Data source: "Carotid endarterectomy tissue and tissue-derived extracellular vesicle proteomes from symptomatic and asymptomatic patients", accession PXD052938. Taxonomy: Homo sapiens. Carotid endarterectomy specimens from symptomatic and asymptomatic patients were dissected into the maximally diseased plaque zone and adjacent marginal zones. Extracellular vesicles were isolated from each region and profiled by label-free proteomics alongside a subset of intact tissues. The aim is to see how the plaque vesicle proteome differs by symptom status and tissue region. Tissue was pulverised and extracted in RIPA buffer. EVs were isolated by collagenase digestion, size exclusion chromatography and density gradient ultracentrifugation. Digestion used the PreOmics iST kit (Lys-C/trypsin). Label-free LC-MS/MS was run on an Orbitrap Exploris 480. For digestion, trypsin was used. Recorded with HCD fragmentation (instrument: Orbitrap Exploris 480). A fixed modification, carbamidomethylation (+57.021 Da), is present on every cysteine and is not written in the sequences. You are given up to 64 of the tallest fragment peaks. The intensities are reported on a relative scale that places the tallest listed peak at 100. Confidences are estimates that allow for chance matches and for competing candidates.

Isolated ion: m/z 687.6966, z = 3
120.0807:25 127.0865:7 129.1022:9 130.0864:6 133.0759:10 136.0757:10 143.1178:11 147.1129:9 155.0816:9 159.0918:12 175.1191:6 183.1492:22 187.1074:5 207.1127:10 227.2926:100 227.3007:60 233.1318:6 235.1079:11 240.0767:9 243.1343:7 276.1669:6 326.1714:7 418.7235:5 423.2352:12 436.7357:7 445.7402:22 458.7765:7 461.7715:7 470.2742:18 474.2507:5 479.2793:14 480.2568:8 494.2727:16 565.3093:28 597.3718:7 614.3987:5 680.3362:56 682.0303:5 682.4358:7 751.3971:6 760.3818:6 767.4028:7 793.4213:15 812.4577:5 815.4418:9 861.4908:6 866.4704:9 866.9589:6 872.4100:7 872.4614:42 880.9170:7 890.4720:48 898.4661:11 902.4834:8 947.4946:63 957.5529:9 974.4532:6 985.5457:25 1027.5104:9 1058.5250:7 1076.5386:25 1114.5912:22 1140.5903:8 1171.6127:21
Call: MEVKAALFGEAAPQVKSER
Match confidence: 60%
Other candidates: none of these (40%)
Annotation:
120.0807,immonium F
175.1191,y1
436.7357,b8-H2O++
445.7402,b8++
474.2507,b9++
682.0303,precursor-NH3+++
872.4614,b8-H2O
890.4720,b8
947.4946,b9
985.5457,y9
1058.5250,b10-H2O
1076.5386,b10
1114.5912,y10
1171.6127,y11
Probable co-eluting peptide: EHIVDLEM(ox)LTVSSIGTFR, 3+, precursor 688.36. Ions: y3 423.2352, y4 480.2568, y7 767.4028, y8 866.4704